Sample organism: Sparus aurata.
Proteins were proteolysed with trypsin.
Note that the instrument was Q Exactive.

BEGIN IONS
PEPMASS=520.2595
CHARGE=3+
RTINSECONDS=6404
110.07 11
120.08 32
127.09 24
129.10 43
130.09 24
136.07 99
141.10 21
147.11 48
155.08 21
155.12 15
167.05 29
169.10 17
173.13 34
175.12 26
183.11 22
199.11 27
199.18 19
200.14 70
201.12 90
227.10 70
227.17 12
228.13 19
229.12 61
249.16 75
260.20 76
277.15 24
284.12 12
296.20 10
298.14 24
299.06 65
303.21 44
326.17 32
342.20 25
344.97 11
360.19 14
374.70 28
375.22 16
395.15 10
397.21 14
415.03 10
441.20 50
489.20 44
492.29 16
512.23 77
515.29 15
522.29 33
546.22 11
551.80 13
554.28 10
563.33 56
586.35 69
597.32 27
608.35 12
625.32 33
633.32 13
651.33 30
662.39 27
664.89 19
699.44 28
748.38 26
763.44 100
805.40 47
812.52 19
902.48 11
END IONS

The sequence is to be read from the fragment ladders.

Given a precursor m/z of 520.2595 and a charge of 3+, the neutral mass equals 1557.757 Da.

Series: y; read from: C-terminus; start: water plus a proton (19.018):
y1 147.11: +128.09 = K
y2 260.20: +113.09 = L/I
y3 375.22: +115.02 = D
y4 522.29: +147.07 = F
y5 651.33: +129.04 = E
y6 748.38: +97.05 = P
y7 805.40: +57.02 = G
Between the last y ion and the whole peptide (MH+): 753.36 = an unresolved gap

b ladder, starting at 1.007 for a proton, read from the N-terminus:
b2 169.10: +168.09 = perhaps A + P (order unknown)
b3 298.14: +129.04 = E
b4 397.21: +99.07 = V
b5 512.23: +115.02 = D
b6 625.32: +113.09 = L/I

From b 625.32, y 805.40 and the neutral mass: 129.05 = E

These singly charged ions give only part of the sequence: {168.09}EVDLEGPEFDLK. Each L may be isoleucine.

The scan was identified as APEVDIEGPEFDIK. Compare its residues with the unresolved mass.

AP accounts for the 168.09 gap (calc. 168.090).
The whole peptide comes to 1557.756 Da, against 1557.757 measured.

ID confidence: 99%
What each peak is: imm. F (120.08), y1-H2O (129.10), y1-NH3 (130.09), a2 (141.10), y1 (147.11), b2 (169.10), y2 (260.20), int. EGP (284.12), b3 (298.14), y5^2 (326.17), y6^2 (374.70), y3 (375.22), b4 (397.21), int. PEVD (441.20), int. PEFD (489.20), b5 (512.23), y4 (522.29), int. PEVDI (554.28), a6 (597.32), b6 (625.32), y5-H2O (633.32), y5 (651.33), y6 (748.38), y7 (805.40)